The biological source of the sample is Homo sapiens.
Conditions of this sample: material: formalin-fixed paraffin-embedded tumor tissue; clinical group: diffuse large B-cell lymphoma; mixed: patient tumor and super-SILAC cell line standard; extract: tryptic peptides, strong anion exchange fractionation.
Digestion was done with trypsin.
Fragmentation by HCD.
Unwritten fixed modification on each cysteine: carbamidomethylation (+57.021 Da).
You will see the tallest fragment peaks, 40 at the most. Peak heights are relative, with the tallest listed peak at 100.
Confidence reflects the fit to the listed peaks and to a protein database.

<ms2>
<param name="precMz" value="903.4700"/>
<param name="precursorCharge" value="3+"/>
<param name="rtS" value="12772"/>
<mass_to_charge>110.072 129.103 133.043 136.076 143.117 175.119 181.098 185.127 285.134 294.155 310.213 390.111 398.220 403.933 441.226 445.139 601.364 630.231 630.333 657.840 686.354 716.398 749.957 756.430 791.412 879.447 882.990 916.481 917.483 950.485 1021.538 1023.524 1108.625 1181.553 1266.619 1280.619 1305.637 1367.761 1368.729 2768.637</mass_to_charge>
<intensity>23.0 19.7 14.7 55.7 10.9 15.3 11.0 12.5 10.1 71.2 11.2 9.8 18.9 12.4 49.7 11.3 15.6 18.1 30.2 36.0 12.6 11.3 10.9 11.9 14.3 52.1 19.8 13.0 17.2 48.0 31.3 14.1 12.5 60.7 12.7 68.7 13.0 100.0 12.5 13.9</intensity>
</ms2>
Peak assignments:
- y1 +R, 175.119
- y5, 601.364
- y6 +D, 716.398
- y7 +Y, 879.447
- y8 +A, 950.485
- y9 +A, 1021.538
- y10 +C, 1181.553
- y11 +V, 1280.619
- b13++, 657.840
- b5-NH3, 630.333
- int. AI, 185.127
- C(cam) immonium, 133.043
- Y immonium, 136.076
Best match: YQNLKPIGSGAQGIVCAAYDAILER with an M+1 precursor - high, 90%
Theoretical neutral mass: 2706.3799 Da; Intensity explained: 45%; Backbone bonds with an ion: 9 of 24; Protein match: Mitogen-activated protein kinase 8 (MAPK8, P45983); Position in protein: 26-50; Taxon: Homo sapiens; Precursor neutral mass: 2707.388 Da (M+1 peak); Order not shown by the fragments: Y1-G13, A21-E24